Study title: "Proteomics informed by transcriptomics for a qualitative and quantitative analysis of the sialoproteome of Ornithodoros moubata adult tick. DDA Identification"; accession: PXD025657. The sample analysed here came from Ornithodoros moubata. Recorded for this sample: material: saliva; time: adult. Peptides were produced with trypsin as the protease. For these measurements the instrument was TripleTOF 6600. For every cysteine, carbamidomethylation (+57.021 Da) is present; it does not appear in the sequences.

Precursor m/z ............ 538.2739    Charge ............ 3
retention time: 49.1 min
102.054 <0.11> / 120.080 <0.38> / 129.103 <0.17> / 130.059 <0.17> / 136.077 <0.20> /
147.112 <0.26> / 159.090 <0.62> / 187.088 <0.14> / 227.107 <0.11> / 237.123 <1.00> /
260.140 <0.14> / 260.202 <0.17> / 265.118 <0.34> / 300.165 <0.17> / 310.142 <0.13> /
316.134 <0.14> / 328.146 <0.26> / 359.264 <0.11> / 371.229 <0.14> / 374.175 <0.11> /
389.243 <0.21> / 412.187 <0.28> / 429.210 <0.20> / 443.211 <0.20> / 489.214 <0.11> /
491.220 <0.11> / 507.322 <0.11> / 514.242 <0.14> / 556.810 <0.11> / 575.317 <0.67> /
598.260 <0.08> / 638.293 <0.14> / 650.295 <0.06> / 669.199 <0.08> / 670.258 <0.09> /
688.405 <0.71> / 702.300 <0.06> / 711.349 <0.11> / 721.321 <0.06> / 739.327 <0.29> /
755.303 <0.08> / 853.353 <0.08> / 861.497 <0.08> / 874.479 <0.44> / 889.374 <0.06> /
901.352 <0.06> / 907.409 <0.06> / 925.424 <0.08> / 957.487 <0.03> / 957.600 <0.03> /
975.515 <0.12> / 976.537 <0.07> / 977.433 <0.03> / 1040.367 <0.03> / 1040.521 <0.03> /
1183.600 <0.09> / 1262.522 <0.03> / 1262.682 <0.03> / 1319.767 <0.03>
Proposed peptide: TYFPETWLWELK - 0.99
Modified residues: none | Theoretical neutral mass: 1611.7973 Da | Backbone bonds with an ion: 9 of 11 | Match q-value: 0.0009 | Protein: TEP1-F (Q8IT76)
Peaks accounted for:
102.054 <0.11> [imm E] / 120.080 <0.38> [imm F] / 129.103 <0.17> [y1-H2O+] / 130.059 <0.17> [unknown] / 136.077 <0.20> [imm Y] /
147.112 <0.26> [y1+] / 159.090 <0.62> [imm W] / 187.088 <0.14> [unknown] / 227.107 <0.11> [unknown] / 237.123 <1.00> [a2+] /
260.140 <0.14> [unknown] / 260.202 <0.17> [y2+] / 265.118 <0.34> [b2+] / 300.165 <0.17> [unknown] / 310.142 <0.13> [unknown] /
316.134 <0.14> [unknown] / 328.146 <0.26> [unknown] / 359.264 <0.11> [unknown] / 371.229 <0.14> [y3-H2O+] / 374.175 <0.11> [unknown] /
389.243 <0.21> [y3+] / 412.187 <0.28> [b3+] / 429.210 <0.20> [unknown] / 443.211 <0.20> [unknown] / 489.214 <0.11> [unknown] /
491.220 <0.11> [b4-H2O+] / 507.322 <0.11> [unknown] / 514.242 <0.14> [unknown] / 556.810 <0.11> [unknown] / 575.317 <0.67> [y4+] /
598.260 <0.08> [unknown] / 638.293 <0.14> [b5+] / 650.295 <0.06> [unknown] / 669.199 <0.08> [unknown] / 670.258 <0.09> [unknown] /
688.405 <0.71> [y5+] / 702.300 <0.06> [unknown] / 711.349 <0.11> [unknown] / 721.321 <0.06> [b6-H2O+] / 739.327 <0.29> [b6+] /
755.303 <0.08> [unknown] / 853.353 <0.08> [unknown] / 861.497 <0.08> [unknown] / 874.479 <0.44> [y6+] / 889.374 <0.06> [unknown] /
901.352 <0.06> [unknown] / 907.409 <0.06> [b7-H2O+] / 925.424 <0.08> [b7+] / 957.487 <0.03> [unknown] / 957.600 <0.03> [unknown] /
975.515 <0.12> [y7+] / 976.537 <0.07> [unknown] / 977.433 <0.03> [unknown] / 1040.367 <0.03> [unknown] / 1040.521 <0.03> [unknown] /
1183.600 <0.09> [y9-H2O+] / 1262.522 <0.03> [unknown] / 1262.682 <0.03> [unknown] / 1319.767 <0.03> [unknown]